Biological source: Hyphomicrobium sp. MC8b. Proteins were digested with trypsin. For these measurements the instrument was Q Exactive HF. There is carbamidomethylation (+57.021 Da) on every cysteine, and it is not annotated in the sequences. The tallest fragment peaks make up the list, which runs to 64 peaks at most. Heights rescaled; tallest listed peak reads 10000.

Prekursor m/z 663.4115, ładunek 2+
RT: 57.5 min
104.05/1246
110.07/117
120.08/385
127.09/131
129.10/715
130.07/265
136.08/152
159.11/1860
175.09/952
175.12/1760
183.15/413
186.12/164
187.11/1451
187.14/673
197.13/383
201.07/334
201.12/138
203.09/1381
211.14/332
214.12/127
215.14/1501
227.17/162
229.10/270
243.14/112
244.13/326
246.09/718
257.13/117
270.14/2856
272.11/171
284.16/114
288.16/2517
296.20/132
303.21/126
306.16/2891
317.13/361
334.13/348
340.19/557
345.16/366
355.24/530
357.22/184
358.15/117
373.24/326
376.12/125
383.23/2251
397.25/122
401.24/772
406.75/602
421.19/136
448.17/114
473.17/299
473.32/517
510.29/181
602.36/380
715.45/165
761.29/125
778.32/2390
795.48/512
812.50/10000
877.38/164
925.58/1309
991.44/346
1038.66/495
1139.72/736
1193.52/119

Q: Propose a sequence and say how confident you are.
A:
  SVTLIPLEVAKR (prob. 0.99)

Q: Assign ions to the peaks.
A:
159.11: a2
175.12: y1
183.15: internal IP-28
187.11: b2
187.14: internal TL-28
197.13: internal TL-18
201.12: internal VT
211.14: internal IP
215.14: internal TL
227.17: internal LI
243.14: internal LE
270.14: b3-18
288.16: b3
303.21: y2
340.19: internal PLE
373.24: a4
383.23: b4-18
401.24: b4
406.75: y7^2
473.32: y4
510.29: internal PLEVA
602.36: y5
715.45: y6
795.48: y7-17
812.50: y7
925.58: y8
1038.66: y9
1139.72: y10
Probable co-eluting peptide: MAMNVPMEDMR/2 at m/z 662.78, with b2 203.09, y2 306.16, b3 334.13, y3 421.19, b4 448.17, y6 778.32, y8 991.44, y10 1193.52